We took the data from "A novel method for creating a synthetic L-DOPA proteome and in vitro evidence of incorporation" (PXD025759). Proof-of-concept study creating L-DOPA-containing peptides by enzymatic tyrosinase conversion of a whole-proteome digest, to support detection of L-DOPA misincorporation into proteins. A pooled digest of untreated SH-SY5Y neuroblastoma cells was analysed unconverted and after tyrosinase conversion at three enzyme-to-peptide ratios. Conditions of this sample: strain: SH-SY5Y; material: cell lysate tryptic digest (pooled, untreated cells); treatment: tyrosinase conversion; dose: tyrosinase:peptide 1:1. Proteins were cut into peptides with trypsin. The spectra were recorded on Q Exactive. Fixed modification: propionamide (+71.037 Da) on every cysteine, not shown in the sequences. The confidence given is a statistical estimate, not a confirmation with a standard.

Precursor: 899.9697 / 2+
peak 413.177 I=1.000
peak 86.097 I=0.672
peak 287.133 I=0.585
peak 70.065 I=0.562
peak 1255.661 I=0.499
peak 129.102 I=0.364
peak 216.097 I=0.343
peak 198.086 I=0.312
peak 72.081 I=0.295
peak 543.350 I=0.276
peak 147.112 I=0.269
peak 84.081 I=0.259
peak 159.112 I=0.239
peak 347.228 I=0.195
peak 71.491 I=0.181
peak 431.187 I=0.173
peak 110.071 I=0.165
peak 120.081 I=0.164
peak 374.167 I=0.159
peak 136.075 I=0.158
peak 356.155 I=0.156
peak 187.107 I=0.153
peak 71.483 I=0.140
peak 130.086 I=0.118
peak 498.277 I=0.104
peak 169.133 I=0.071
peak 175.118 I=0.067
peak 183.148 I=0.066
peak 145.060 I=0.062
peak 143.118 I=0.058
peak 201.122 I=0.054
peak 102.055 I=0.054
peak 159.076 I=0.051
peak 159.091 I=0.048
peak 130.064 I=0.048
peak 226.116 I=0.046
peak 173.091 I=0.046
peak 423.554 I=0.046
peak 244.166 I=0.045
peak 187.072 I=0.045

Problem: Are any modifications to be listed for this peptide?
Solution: Yes, modified as follows: carbamylation on the N-terminus.

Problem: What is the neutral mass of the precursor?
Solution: Evaluating 2 × (m/z − 1.00728) gives 1797.925 Da.

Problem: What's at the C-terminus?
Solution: The residue is lysine (K).

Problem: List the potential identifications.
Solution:
1. (carb)-TAASGIPYHSEVPVSLK [90%]

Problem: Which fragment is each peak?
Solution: immonium P (70.065), immonium V (72.081), immonium K-NH3 (84.081), immonium L/I (86.097), immonium E (102.055), immonium H (110.071), y1-H2O (129.102), y1-NH3 (130.086), immonium Y (136.075), b1 (145.060), y1 (147.112), internal AS (159.076), internal VS-CO (159.112), internal VS (187.107), b2-H2O (198.086), internal SL (201.122), b2 (216.097), b3 (287.133), y3 (347.228), b4-H2O (356.155), b4 (374.167), b5-H2O (413.177), b5 (431.187), y9++ (498.277), y5 (543.350), y11 (1255.661)